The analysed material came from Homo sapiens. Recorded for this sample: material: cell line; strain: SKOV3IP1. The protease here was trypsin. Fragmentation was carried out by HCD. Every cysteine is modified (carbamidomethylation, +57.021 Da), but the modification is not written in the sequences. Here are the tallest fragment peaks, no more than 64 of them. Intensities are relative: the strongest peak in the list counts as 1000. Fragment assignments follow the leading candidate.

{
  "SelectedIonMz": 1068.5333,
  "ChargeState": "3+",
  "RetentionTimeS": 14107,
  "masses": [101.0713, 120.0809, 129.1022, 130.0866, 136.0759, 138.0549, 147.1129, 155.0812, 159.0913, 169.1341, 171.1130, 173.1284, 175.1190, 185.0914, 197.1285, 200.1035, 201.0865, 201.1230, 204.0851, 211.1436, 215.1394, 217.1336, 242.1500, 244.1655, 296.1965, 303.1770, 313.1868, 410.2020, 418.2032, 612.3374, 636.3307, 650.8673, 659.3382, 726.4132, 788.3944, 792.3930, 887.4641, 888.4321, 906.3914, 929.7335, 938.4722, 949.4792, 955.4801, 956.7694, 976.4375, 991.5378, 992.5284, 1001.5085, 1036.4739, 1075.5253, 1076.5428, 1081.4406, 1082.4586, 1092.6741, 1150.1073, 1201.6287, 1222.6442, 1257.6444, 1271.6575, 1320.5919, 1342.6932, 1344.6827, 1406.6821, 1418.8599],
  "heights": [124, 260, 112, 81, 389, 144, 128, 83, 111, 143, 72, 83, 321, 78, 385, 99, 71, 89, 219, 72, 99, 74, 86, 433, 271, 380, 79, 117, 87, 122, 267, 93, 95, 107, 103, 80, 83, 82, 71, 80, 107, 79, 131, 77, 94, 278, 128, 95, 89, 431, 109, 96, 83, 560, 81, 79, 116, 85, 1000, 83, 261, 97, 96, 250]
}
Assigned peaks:
101.07,immonium Q
120.08,immonium F
159.09,immonium W
175.12,y1
215.14,a2
242.15,GLA internal
303.18,y2
410.20,b4-H2O
418.20,y3
612.34,b6
636.33,y11++
659.34,y5
788.39,y6
887.46,y7
955.48,b9
1075.53,y9
1271.66,y11
1342.69,y12
Rank 1: ELQGLATNQPFFWEAQAPVSTVEQLDQR picked at isotope +1, fairly high
Modified residues: none | Chemical formula: C143H216N38O46 | Calculated monoisotopic mass: 3201.5731 Da | Share of listed intensity explained: 39% | Cleavages seen: 11 of 27 | Species: Homo sapiens | Observed mass: 3202.578 Da (M+1 peak) | Order not fixed by the main ion series: E1-A6, T7-Q9, P10-Q16, P18-V19, S20-T21, Q24-L25